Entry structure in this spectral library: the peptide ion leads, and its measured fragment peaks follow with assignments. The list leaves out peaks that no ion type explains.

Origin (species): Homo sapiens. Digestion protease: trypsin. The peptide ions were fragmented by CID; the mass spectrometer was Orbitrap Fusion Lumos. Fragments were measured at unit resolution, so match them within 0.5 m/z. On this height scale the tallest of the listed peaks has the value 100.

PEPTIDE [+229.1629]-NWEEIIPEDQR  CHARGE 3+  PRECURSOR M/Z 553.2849
303.21 (4) "y2"
322.90 (27) "y5^2"
379.43 (5) "y6^2"
451.59 (38) "b5^2"
508.23 (100) "b6^2"
644.38 (66) "y5"
757.44 (3) "y6"
788.41 (4) "b4"
901.53 (15) "b5"
1014.63 (4) "b6"
Certainty: firm, 99%

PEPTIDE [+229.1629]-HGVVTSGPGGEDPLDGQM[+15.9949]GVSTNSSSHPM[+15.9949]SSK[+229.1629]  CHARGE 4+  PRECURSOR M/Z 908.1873
523.34 (7) "b3"
604.44 (15) "b4-H2O or b11^2"
622.45 (12) "b4"
653.91 (7) "y10^2"
661.86 (31) "b12^2 or y17^3"
704.40 (11) "y11^2"
710.41 (8) "b13^2"
723.55 (9) "b5"
747.94 (55) "y12^2"
767.05 (16) "b14^2"
770.13 (100) "y20^3"
792.61 (6) "b6-H2O"
794.54 (15) "y5"
797.48 (10) "y13^2"
808.55 (20) "y21^3"
810.52 (9) "b6"
824.55 (47) "b15^2"
825.84 (37) "y14^2"
853.00 (9) "b16^2"
867.55 (29) "b7"
917.04 (6) "b17^2"
941.05 (13) "y26^3"
963.74 (8) "y16^2"
981.55 (5) "b18-H2O^2"
990.60 (19) "b18^2"
992.12 (63) "y17^2"
1019.03 (7) "b19^2"
1021.54 (6) "b9"
1049.52 (28) "y18^2"
1068.61 (28) "b20^2"
1145.64 (7) "y20-H2O^2"
1154.71 (50) "y20^2"
1207.74 (13) "b11"
1212.11 (14) "y21^2"
1322.72 (49) "b12"
1323.75 (8) "b12 M+1"
Certainty: firm, 99%

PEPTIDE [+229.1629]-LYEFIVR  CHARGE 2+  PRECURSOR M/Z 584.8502
175.10 (16) "y1"
257.19 (10) "y2-NH3"
274.25 (2) "y2"
315.36 (12) "a1"
343.27 (22) "b1"
370.28 (2) "y3-NH3"
387.26 (4) "y3"
506.37 (14) "b2"
517.30 (2) "y4-NH3"
534.39 (71) "y4"
535.36 (3) "y4 M+1"
575.91 (22) "parent-H2O^2"
607.41 (9) "a3"
635.47 (80) "b3"
636.52 (1) "b3 M+1"
663.45 (11) "y5"
754.51 (3) "a4"
782.52 (70) "b4"
826.56 (62) "y6"
827.63 (2) "y6 M+1"
867.61 (7) "a5"
895.60 (100) "b5"
896.72 (2) "b5 M+1"
966.65 (4) "a6"
994.71 (65) "b6"
995.68 (4) "b6 M+1"
Certainty: firm, 99%